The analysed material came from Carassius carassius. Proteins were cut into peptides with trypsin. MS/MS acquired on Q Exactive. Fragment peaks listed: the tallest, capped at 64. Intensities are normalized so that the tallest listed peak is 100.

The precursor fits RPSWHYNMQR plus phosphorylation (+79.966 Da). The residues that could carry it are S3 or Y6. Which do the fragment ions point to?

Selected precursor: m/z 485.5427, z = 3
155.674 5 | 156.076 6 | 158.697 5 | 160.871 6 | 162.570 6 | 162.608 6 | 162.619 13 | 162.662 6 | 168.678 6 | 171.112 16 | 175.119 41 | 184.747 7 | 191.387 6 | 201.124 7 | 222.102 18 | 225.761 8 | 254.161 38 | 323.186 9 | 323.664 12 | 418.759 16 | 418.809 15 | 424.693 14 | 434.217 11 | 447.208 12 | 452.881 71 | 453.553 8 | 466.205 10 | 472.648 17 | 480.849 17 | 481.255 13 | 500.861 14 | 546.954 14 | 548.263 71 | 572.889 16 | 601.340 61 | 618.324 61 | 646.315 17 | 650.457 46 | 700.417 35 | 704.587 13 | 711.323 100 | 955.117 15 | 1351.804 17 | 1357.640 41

Site = S3; peptide = RPS(+79.97)WHYNMQR. The observation of y6^2 at 424.693 and y5 at 711.323 is consistent with S3 and inconsistent with Y6.

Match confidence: 0.99
Annotation:
175.119  y1
254.161  b2
323.664  b5-98^2
424.693  y6^2
434.217  y3
452.881  p-98^3
548.263  y4
646.315  b5-98
711.323  y5